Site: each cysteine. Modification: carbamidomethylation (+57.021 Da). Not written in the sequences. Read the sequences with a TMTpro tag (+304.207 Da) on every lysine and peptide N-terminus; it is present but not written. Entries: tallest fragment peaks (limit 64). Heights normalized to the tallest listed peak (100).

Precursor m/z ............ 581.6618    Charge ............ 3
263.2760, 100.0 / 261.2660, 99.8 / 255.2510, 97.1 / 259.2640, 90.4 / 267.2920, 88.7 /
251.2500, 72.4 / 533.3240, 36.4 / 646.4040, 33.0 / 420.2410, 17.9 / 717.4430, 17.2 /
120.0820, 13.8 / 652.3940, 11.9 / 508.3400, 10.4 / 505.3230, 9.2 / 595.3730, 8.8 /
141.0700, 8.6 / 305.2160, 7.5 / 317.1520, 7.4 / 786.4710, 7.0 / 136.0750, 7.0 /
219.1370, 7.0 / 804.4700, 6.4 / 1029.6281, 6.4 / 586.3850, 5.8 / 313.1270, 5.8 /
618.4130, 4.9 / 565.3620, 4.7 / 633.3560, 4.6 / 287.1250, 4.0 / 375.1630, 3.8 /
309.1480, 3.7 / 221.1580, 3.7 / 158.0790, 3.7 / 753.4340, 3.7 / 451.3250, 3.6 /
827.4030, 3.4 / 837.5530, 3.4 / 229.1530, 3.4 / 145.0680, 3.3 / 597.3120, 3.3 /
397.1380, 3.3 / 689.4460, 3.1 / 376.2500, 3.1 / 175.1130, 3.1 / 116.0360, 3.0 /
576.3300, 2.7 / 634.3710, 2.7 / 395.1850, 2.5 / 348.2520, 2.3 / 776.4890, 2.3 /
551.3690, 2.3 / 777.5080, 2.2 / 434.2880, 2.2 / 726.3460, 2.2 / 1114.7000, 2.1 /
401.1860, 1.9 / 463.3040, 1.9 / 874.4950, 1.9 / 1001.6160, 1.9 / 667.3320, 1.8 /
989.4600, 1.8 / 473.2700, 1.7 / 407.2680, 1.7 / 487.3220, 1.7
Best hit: DILASADTGSGK
Confidence: firm
Modified residues: only the fixed ones | Chemical formula: C62[13C]14H129N15[15N]4O26 | Precursor mass error: -4.1 ppm | Share of listed intensity explained: 21% | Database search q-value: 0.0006 | Protein match: Probable ATP-dependent RNA helicase DDX59 (Ddx59, A0A9J7JQY5) | Protein positions: 240-251
Peak annotations:
305.22  whole tag
420.24  b1
434.29  y1-NH3
451.33  y1
505.32  a2
508.34  y2
533.32  b2
595.37  y3
597.31  y10-NH3++
618.41  a3
646.40  b3
652.39  y4
689.45  a4
717.44  b4
753.43  y5
786.47  b5-H2O
804.47  b5

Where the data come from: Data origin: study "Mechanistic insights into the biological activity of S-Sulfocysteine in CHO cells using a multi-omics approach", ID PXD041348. Organism: Cricetulus griseus. The sample: run type: fraction series; strain: CHO-K1 GS; material: cells; extract: tryptic peptides, high pH reversed-phase fraction; fraction: fraction 2. Digestion was done with trypsin. Instrument of acquisition: timsTOF Pro.